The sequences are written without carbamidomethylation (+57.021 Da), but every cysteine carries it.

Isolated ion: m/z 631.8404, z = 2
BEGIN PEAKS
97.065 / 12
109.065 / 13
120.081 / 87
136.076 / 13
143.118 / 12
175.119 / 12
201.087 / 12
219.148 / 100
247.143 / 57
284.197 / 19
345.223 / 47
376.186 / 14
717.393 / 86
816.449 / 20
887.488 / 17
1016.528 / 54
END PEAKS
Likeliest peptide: FVEAVGSLDGLR
Assignment confidence: 99%
Monoisotopic mass: 1261.6667 Da | Mass error: -0.3 ppm | Order taken from the database: F1-V2, G6-D9, G10-L11
Fragment annotation: 120.081 (imm F); 175.119 (y1); 201.087 (int. EA); 219.148 (a2); 247.143 (b2); 345.223 (y3); 376.186 (b3); 717.393 (y7); 816.449 (y8); 887.488 (y9); 1016.528 (y10)

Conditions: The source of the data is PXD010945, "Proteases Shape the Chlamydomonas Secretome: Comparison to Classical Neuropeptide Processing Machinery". The sample was prepared from Chlamydomonas reinhardtii. Recorded for this sample: material: soluble secretome of mating gametes; extract: SDS-PAGE gel slice, tryptic digest. Peptides were produced with trypsin as the protease. Instrument | Orbitrap Fusion.